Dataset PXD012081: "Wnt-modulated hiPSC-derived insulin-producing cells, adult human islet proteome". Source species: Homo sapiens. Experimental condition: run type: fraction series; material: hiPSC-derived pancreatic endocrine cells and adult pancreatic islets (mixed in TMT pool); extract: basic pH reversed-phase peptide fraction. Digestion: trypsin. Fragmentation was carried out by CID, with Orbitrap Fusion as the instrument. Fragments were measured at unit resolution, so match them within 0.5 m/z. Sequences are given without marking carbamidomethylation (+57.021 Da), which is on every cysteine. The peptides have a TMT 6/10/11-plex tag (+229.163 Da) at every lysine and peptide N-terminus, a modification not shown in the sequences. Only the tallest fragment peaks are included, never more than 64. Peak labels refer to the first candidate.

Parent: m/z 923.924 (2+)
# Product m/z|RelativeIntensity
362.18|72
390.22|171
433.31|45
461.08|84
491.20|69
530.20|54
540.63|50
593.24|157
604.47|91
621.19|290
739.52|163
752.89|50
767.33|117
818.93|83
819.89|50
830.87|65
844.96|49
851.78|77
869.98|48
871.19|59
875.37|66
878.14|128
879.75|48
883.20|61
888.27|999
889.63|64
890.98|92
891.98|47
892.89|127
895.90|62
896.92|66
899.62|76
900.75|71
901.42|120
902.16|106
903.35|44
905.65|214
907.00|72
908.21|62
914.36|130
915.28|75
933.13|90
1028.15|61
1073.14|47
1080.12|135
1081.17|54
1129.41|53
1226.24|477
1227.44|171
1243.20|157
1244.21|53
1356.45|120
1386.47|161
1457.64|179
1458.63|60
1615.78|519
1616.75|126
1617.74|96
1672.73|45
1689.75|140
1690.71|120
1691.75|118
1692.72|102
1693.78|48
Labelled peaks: 491.20 (y5), 604.47 (y6), 767.33 (y7), 914.36 (y8), 1129.41 (y10), 1226.24 (y11), 1386.47 (y12), 1457.64 (y13), 390.22 (b1), 461.08 (b2), 621.19 (b3), 933.13 (b6), 1356.45 (b9), 1615.78 (b12), 1672.73 (b13), 362.18 (a1), 433.31 (a2), 593.24 (a3), 1227.44 (y11+i), 1458.63 (y13+i), 1616.75 (b12+i)
Peptide candidates: {"CACPTNFYLGSDGR": "99%"}
Elemental formula: C75[13C]4H120N21[15N]O25S2; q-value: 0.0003; Organism: Homo sapiens; Neutral mass: 1845.833 Da; Order taken from the database: T5-N6, G10-D12